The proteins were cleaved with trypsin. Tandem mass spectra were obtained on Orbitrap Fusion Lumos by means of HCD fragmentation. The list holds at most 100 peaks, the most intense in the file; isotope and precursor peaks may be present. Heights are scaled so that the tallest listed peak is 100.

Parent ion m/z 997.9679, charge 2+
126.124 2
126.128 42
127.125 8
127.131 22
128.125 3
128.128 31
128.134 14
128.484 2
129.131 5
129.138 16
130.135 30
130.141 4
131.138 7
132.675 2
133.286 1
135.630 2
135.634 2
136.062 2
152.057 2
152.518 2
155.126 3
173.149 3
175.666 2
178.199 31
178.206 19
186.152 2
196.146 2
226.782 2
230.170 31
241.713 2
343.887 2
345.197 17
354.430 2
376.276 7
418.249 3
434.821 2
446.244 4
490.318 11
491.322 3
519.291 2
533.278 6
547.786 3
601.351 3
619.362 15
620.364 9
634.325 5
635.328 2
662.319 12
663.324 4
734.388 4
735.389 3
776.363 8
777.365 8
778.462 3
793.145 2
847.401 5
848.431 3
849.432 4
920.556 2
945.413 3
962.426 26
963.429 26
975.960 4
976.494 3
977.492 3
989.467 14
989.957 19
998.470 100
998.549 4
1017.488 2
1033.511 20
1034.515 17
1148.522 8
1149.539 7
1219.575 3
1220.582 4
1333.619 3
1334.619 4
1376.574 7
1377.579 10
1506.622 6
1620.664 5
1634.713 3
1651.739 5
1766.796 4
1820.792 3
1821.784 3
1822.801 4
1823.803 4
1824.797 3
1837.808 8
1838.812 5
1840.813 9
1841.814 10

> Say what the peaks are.
reporter = 126.124, reporter = 126.128, reporter = 127.125, reporter = 127.131, reporter = 128.125, reporter = 128.128, reporter = 128.134, reporter = 129.131, reporter = 129.138, reporter = 130.135, reporter = 130.141, reporter = 131.138, cleaved tag = 230.170, b1+ = 345.197, y1+ = 376.276, a2+ = 418.249, b2+ = 446.244, y2+ = 490.318, y2+ M+1 = 491.322, b3+ = 533.278, y3-H2O+ = 601.351, y3+ = 619.362, y3+ M+1 = 620.364, a4+ = 634.325, a4+ M+1 = 635.328, b4+ = 662.319, b4+ M+1 = 663.324, y4+ = 734.388, y4+ M+1 = 735.389, b5+ = 776.363, b5+ M+1 = 777.365, b6+ = 847.401, y5+ = 848.431, b7+ = 962.426, b7+ M+1 = 963.429, y6+ = 976.494, y6+ M+1 = 977.492, y7+ = 1033.511, y7+ M+1 = 1034.515, y9+ = 1219.575, y9+ M+1 = 1220.582, y10+ = 1333.619, y10+ M+1 = 1334.619, b11+ = 1376.574, b11+ M+1 = 1377.579

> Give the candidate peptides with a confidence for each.
- [TMT6plex]-DTSENADGQNDENK[TMT6plex]	very strong, 99%

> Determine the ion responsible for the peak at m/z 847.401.
That peak, m/z 847.401, is b6+: the first 6 residues (DTSENA), charge 1+.

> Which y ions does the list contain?
y1, y2, y3, y4, y5, y6, y7, y9 and y10.

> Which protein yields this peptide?
Matrin-3 (Matr3, Q8K310), residues 756 to 769.

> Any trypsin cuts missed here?
No site was missed.